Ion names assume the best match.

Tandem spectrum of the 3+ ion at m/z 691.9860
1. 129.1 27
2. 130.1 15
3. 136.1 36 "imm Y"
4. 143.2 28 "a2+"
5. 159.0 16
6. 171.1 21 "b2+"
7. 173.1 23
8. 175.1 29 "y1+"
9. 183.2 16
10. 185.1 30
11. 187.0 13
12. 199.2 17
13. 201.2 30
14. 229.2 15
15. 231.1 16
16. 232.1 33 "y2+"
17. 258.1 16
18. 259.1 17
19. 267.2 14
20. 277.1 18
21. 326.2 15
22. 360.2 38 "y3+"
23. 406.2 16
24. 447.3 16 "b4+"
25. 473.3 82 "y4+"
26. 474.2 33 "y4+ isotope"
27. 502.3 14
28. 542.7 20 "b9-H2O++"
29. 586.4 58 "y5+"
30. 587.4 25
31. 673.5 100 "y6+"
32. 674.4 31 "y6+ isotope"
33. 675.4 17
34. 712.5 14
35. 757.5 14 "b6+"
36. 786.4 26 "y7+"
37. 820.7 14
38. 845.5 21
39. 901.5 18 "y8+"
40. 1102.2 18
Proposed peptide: AVEM[Oxidation]FYDDDADLSIIQGR
Confidence: almost certain, 99%
Modifications: oxidation on M4; Theoretical neutral mass: 2072.9361 Da; Mass error: +0.0 ppm; Bonds covered: 11 of 17; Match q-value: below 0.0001; From protein: Ketol-acid reductoisomerase (NADP(+)) (ilvC, A0QUX8); Protein positions: 2-19; Organism: Mycolicibacterium smegmatis; Measured neutral mass: 2072.936 Da; Order not fixed by the main ion series: A1-V2, E3-M4, F5-Y6, D7-A10

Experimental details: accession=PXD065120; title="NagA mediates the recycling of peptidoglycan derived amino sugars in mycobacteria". Source organism: Mycolicibacterium smegmatis. Sample details: material: whole cells; medium: Middlebrook 7H9; time: mid-exponential phase (OD600 0.8); genotype: wild type. Digestion enzyme: trypsin. The instrument was Orbitrap Fusion. Expect fragment mass errors of up to 0.5 m/z.